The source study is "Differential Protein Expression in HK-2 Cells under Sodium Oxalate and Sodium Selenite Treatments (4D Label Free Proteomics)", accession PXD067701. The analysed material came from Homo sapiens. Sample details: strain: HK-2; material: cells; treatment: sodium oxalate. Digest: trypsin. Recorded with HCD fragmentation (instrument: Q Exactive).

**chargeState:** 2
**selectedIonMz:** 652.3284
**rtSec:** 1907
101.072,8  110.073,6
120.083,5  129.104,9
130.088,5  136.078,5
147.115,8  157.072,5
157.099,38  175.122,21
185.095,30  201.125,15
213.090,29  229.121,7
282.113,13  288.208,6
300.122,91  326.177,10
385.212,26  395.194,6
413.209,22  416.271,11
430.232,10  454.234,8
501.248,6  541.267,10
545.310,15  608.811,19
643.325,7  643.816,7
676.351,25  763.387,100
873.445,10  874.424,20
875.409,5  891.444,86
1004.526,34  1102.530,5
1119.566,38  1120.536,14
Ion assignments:
- y1 +R, 175.12
- y2 +I, 288.21
- y3 +Q, 416.27
- y4 +E, 545.31
- y5 +M, 676.35
- y6 +S, 763.39
- y7 +Q, 891.44
- y8 +L, 1004.53
- y9 +D, 1119.57
- y10 2+ +P, 608.81
- b2 +SP, 185.10
- b3 +D, 300.12
- b4 +L, 413.21
- b5 +Q, 541.27
- y7-H2O, 873.45
- y7-NH3, 874.42
- y9-NH3, 1102.53
- b3-H2O, 282.11
- b4-H2O, 395.19
- a2, 157.10
- a4, 385.21
- p-H2O 2+, 643.33
- p-NH3 2+, 643.82
- internal DL-CO, 201.13
- internal PD, 213.09
- internal DL, 229.12
- internal PDL, 326.18
- internal PDLQ, 454.23
- imm(Q), 101.07
Match: SPDLQSMEQIR (prob. 99%)
Calculated mass: 1302.6238 Da
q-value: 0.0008
Precursor neutral mass: 1302.642 Da
Specificity: one end was not made by the enzyme